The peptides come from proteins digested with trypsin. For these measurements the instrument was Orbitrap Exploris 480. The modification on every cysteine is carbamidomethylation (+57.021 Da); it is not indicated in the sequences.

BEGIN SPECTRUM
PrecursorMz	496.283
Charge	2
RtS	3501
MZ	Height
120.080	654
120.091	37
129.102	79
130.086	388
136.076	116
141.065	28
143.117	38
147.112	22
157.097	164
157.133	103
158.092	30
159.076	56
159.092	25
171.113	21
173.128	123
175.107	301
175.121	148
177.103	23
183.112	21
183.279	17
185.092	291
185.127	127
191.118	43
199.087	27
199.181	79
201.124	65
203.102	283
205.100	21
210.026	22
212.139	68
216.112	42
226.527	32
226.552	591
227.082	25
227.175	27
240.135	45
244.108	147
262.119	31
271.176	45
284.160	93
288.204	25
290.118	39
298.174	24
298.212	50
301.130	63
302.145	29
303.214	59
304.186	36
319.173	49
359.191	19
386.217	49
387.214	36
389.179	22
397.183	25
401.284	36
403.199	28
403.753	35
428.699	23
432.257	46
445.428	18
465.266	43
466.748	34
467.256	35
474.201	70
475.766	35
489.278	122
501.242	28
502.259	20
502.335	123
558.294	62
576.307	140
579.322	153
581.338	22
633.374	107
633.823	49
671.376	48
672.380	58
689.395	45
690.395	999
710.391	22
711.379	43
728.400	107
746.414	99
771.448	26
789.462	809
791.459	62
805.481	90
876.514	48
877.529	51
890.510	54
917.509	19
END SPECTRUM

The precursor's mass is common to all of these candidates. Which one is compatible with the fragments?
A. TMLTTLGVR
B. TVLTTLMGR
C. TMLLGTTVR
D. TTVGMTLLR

D
How many b and y ions does each candidate match? 2 for A, 4 for B, 2 for C and 10 for D.

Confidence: 99%
Assigned peaks:
- 175.12: y1
- 288.20: y2
- 401.28: y3
- 502.34: y4
- 633.37: y5
- 690.40: y6
- 789.46: y7
- 890.51: y8
- 203.10: b2
- 359.19: b4
- 158.09: y1-NH3
- 271.18: y2-NH3
- 672.38: y6-H2O
- 771.45: y7-H2O
- 185.09: b2-H2O
- 284.16: b3-H2O
- 175.11: a2
- 290.12: GMT internal
- 403.20: GMTL internal